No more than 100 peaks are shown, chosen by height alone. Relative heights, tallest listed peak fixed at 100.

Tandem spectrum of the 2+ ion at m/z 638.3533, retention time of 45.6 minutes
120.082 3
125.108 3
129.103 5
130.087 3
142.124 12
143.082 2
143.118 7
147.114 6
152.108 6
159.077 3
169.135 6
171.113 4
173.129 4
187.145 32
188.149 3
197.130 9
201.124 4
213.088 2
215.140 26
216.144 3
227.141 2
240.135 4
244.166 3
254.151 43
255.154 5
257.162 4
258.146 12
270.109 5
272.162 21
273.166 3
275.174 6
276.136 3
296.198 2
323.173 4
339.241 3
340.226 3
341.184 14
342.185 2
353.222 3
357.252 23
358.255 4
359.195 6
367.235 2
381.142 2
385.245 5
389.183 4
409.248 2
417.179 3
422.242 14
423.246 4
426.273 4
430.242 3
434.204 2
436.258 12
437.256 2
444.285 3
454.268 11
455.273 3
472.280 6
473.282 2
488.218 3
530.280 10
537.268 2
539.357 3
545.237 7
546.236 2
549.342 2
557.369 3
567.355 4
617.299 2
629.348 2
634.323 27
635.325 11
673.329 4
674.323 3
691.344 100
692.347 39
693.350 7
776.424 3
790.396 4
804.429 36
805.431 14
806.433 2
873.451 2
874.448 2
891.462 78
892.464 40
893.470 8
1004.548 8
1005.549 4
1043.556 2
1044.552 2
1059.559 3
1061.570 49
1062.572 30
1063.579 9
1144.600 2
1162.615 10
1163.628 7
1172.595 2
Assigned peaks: y1 +K 147.11, y2 +Q 275.17, y3 +F 422.24, y4 +D 537.27, y5 +P 634.32, y6 +G 691.34, y7 +I 804.43, y8 +S 891.46, y9 +L 1004.55, y10 +G 1061.57, y11 +T 1162.62, b2 +LT 215.14, b3 +G 272.16, b4 +L 385.25, b5 +S 472.28, y1-H2O 129.10, y1-NH3 130.09, y2-H2O 257.16, y2-NH3 258.15, y5-NH3 617.30, y6-H2O 673.33, y6-NH3 674.32, y8-H2O 873.45, y10-H2O 1043.56, y11-H2O 1144.60, b2-H2O 197.13, b3-H2O 254.15, b4-H2O 367.24, b5-H2O 454.27, b6-H2O 567.36, a2 187.15, a3 244.17, a4 357.25, a5 444.29, p-H2O 2+ 629.35, int. GL-CO 143.12, int. TG 159.08, int. GL 171.11, int. LS-CO 173.13, int. LS 201.12, int. PD 213.09, int. GPD 270.11, int. FQ 276.14, int. TGLS 359.20, int. GPDF 417.18, int. PDFQ 488.22, imm F 120.08, a2 isotope 188.15, b2 isotope 216.14, b3-H2O isotope 255.15, b3 isotope 273.17, a4 isotope 358.26, y3 isotope 423.25, b5-H2O isotope 455.27, b5 isotope 473.28, y5 isotope 635.33, y6 isotope 692.35, y6 2nd isotope 693.35, y7 isotope 805.43, y7 2nd isotope 806.43, y8 isotope 892.46, y8 2nd isotope 893.47, y9 isotope 1005.55, y10-H2O isotope 1044.55, y10 isotope 1062.57, y10 2nd isotope 1063.58, y11 isotope 1163.63
Call: LTGLSIGPDFQK
Reliability: 99%
Modified residues: none; Mass error: +3.9 ppm; Bonds covered: 11 of 11; Protein match: Calponin-2 (CNN2, Q99439); Location: 41-52; Organism: Homo sapiens; Residues the ladder does not order: none

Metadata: Derived from Homo sapiens. These are HCD spectra.